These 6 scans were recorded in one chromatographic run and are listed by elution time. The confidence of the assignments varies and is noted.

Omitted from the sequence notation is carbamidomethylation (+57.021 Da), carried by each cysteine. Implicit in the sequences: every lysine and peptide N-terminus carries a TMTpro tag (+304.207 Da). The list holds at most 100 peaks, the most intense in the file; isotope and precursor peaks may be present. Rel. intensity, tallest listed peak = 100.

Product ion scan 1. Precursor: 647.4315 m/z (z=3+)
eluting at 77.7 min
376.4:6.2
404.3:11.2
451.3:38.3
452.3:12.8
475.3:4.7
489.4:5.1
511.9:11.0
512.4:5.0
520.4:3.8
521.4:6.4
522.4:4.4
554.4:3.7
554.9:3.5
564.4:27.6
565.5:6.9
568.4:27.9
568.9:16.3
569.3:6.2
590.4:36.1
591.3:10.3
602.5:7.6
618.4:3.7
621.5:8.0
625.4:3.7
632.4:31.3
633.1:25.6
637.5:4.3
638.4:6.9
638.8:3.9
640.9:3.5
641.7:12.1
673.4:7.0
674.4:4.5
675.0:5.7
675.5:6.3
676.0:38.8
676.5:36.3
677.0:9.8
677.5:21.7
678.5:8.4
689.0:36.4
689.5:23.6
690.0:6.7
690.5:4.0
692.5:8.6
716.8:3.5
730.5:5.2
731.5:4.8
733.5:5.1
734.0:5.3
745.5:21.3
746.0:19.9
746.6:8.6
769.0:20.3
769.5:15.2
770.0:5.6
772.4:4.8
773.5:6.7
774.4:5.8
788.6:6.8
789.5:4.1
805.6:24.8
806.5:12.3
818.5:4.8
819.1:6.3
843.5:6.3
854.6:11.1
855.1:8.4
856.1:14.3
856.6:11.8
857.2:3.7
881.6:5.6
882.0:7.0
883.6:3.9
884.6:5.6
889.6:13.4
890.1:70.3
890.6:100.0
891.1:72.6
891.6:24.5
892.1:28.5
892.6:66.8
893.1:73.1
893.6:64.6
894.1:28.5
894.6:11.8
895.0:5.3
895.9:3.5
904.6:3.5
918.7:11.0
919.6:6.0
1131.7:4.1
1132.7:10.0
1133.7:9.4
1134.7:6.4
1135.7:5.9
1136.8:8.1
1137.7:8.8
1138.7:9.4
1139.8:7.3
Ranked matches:
- VADKIQLIK | 99%
Molecular formula: C71[13C]21H161N15[15N]6O22
Explained intensity: 30%
Cleavages seen: 8 of 8
Peak labels:
676.0 y_6^2
451.3 y_1
689.0 b_7^2
590.4 b_3
632.4 b_6^2
568.4 b_5^2
564.4 y_2
805.6 y_4
677.5 y_3
745.5 b_8^2
769.0 y_8^2
452.3 y_1 isotope
806.5 y_4 isotope
641.7 parent-H2O^3
404.3 b_1
511.9 b_4^2
918.7 y_5
591.3 b_3 isotope
678.5 y_3 isotope
565.5 y_2 isotope
376.4 a_1
919.6 y_5 isotope
733.5 y_7^2
475.3 b_2

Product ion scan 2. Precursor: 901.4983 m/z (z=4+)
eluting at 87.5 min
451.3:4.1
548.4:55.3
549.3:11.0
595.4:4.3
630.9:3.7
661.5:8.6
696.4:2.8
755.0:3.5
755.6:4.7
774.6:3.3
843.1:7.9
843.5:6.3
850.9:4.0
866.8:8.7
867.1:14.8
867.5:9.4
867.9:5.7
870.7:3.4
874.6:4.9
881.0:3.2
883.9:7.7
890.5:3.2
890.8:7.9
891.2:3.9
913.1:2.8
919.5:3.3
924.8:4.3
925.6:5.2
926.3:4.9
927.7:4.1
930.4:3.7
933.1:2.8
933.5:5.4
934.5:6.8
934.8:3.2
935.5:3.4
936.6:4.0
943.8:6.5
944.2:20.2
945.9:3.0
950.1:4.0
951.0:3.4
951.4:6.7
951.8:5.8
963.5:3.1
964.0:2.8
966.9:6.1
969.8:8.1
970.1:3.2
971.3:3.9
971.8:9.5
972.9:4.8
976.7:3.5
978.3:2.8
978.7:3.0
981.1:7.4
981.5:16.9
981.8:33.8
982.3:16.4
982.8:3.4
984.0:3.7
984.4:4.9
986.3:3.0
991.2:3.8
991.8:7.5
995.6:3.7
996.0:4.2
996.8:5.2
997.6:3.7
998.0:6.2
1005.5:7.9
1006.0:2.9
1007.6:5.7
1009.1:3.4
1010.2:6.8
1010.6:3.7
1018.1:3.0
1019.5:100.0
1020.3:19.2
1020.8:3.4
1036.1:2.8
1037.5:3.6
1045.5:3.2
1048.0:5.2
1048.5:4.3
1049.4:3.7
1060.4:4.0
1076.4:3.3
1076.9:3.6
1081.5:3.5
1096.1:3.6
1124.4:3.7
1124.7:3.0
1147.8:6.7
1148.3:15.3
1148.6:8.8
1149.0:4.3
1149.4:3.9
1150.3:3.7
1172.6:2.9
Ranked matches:
- YKAAFAECCQAADKAACLLPK | 99%
Molecular formula: C135[13C]28H264N32[15N]8O43S3
Explained intensity: 35%
Cleavages seen: 6 of 20
Peak labels:
1019.5 b_19^3
548.4 y_2
944.2 b_17^3
981.5 b_12-H2O^2 or b_18^3
867.1 b_15^3
549.3 y_2 isotope
971.8 b_3
661.5 y_3
972.9 b_3 isotope
451.3 y_1
774.6 y_4

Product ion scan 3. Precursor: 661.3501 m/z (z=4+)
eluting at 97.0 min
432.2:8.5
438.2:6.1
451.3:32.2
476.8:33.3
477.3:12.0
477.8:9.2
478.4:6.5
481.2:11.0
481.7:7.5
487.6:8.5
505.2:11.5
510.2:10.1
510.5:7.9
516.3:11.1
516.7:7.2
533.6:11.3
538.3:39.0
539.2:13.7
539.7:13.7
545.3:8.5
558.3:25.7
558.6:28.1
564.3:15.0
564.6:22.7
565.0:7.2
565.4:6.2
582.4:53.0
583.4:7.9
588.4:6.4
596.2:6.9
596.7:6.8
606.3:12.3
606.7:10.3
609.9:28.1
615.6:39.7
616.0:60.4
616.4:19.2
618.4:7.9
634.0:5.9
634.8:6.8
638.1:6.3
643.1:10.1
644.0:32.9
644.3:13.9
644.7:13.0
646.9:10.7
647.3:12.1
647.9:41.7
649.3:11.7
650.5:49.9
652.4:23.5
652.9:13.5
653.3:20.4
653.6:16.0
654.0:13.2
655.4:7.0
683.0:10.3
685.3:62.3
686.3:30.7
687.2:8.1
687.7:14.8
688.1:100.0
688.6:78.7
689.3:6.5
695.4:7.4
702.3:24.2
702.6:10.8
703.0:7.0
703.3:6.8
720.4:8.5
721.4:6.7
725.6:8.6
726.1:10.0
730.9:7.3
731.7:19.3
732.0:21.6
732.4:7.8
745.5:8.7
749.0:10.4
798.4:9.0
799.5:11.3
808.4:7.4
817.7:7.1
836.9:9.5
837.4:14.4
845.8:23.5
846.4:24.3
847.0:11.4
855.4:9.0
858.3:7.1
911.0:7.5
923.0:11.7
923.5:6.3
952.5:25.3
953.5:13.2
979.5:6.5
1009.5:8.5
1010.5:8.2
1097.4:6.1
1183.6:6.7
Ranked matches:
- SLLHGDFHTFSSGPGLFSYIR | 99%
Molecular formula: C117[13C]7H181N29[15N]2O33
Explained intensity: 26%
Cleavages seen: 12 of 20
Peak labels:
685.3 y_5
616.0 b_15^3
538.3 y_4
476.8 y_8^2
451.3 y_3
686.3 y_5 isotope
952.5 y_8
845.8 b_13^2
539.2 y_4 isotope
953.5 y_8 isotope
606.3 b_8^2
923.0 b_15^2
505.2 b_2
798.4 y_6
855.4 y_7
1009.5 y_9
618.4 b_3
858.3 y_15^2
1183.6 y_11
979.5 b_16^2

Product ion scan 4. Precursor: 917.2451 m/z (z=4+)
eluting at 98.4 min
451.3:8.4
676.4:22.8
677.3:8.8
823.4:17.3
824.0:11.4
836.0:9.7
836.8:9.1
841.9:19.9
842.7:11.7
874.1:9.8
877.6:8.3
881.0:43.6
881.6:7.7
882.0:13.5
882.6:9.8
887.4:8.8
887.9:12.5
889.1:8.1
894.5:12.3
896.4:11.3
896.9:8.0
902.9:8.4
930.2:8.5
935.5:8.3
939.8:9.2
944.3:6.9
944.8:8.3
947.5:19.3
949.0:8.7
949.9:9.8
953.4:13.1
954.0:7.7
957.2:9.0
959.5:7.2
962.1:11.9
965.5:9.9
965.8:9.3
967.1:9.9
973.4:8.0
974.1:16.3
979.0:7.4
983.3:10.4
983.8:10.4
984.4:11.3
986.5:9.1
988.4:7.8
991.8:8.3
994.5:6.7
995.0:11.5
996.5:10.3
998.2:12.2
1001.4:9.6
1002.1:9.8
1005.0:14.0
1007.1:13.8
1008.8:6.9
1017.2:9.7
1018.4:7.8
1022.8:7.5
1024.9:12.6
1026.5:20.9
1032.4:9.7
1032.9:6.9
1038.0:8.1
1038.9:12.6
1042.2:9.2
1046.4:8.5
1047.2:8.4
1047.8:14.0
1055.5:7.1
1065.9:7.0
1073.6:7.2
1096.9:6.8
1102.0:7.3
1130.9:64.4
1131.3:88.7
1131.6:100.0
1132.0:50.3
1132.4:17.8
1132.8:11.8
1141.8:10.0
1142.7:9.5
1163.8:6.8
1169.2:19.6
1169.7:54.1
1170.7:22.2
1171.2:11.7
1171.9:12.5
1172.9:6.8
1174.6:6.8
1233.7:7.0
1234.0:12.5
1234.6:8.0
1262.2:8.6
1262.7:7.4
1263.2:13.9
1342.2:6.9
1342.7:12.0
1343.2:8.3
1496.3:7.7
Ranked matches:
- SQGVFCCGPSPLTAIRKGDIFIVYDTR | 85%
Molecular formula: C151[13C]14H263N39[15N]4O46S2
Explained intensity: 21%
Cleavages seen: 9 of 26
Peak labels:
1131.3 b_25^3
881.0 b_19^3
676.4 b_4
1026.5 y_8
823.4 b_5
1263.2 b_18^2
896.4 y_7-NH3
983.3 b_6
1141.8 y_17^2 or y_9
965.5 b_6-H2O
677.3 b_4 isotope
1262.2 y_20^2
1234.6 b_17^2
1233.7 y_19^2
1342.2 y_21^2

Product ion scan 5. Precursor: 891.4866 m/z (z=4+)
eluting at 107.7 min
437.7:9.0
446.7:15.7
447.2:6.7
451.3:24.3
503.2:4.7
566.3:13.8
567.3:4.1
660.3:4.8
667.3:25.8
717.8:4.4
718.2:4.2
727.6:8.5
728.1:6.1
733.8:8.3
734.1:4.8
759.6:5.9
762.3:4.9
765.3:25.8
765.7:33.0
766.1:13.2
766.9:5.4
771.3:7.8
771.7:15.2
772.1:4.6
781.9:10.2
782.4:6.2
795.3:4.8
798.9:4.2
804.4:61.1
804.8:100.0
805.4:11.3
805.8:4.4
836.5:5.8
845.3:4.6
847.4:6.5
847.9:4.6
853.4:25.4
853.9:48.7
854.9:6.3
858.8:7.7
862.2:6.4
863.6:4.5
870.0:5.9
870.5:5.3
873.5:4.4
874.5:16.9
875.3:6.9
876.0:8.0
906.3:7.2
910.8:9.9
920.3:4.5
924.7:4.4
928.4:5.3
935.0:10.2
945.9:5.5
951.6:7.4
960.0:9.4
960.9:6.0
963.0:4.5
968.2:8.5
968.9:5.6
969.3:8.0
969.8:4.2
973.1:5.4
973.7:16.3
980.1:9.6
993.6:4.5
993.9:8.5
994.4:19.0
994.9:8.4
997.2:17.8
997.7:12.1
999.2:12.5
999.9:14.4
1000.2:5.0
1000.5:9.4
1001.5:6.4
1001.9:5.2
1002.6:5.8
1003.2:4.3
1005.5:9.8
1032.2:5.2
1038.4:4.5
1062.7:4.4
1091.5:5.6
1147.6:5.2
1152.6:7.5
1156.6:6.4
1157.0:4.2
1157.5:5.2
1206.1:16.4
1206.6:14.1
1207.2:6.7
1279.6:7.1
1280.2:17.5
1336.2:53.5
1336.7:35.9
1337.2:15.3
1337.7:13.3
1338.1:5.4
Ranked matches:
- FTAFCKAQGFTEDSIVFLPQTDK | 99%
Molecular formula: C145[13C]21H255N31[15N]6O46S
Explained intensity: 22%
Cleavages seen: 12 of 22
Peak labels:
1336.2 b_18^2
667.3 y_3
451.3 y_1
874.5 y_5-H2O
1206.1 b_16^2
446.7 y_5^2
566.3 y_2
999.2 b_12^2
781.9 b_8^2
935.0 b_11^2
1005.5 y_6
771.3 b_4
1152.6 y_7
875.3 y_5-H2O isotope
1156.6 b_15^2
795.3 y_4
567.3 y_2 isotope

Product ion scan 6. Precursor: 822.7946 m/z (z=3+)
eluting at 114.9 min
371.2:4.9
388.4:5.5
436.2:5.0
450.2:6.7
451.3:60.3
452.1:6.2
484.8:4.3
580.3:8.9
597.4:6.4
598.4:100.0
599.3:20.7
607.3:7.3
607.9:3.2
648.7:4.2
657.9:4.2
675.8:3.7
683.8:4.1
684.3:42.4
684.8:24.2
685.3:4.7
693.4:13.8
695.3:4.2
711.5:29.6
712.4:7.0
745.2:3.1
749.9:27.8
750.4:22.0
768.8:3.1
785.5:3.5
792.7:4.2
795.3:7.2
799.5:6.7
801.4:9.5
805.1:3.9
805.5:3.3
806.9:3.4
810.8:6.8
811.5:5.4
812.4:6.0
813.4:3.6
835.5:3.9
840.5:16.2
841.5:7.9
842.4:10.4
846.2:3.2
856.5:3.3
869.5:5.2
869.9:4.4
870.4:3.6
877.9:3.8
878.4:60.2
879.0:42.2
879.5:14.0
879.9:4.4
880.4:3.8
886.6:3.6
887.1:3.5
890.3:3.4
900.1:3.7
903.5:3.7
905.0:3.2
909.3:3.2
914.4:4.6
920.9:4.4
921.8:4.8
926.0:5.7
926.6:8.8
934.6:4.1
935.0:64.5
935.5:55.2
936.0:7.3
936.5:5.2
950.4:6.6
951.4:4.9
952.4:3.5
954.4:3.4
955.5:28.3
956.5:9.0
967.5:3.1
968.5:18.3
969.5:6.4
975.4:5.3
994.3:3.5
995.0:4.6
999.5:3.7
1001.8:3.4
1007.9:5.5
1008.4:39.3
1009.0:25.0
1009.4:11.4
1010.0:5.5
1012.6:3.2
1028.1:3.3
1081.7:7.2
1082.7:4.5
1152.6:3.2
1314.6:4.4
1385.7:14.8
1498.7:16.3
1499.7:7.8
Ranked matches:
- MSATFIGNSTAIQELFK | 50%
- M(+15.99)AATFIGNSTAIQELFK | 20%
- MASTFIGNSTAIQELFK | 20%
Peak labels under the best match:
598.4 y_2
935.0 b_15^2
451.3 y_1
878.4 b_14^2
684.3 b_11-H2O^2
1008.4 b_16^2
711.5 y_3
955.5 b_6
749.9 b_12^2
599.3 y_2 isotope
968.5 y_5
1498.7 b_12
840.5 y_4
1385.7 b_11
693.4 b_11^2 or y_3-H2O
842.4 b_5
956.5 b_6 isotope
580.3 y_2-H2O
841.5 y_4 isotope
1499.7 b_12 isotope
1081.7 y_6
712.4 y_3 isotope
969.5 y_5 isotope
452.1 y_1 isotope
436.2 b_1
1082.7 y_6 isotope
1314.6 b_10
695.3 b_4
886.6 y_13^2
1152.6 y_7
1012.6 b_7

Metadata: The specimen is from Macaca mulatta. Sample details: run type: fraction series; material: seminal fluid; mixed conditions: pre-THC, moderate THC, heavy THC and post-discontinuation samples plus pooled reference. Proteins were subjected to digestion with trypsin. Recorded on Orbitrap Fusion. Fragment m/z values are accurate only to about 0.5.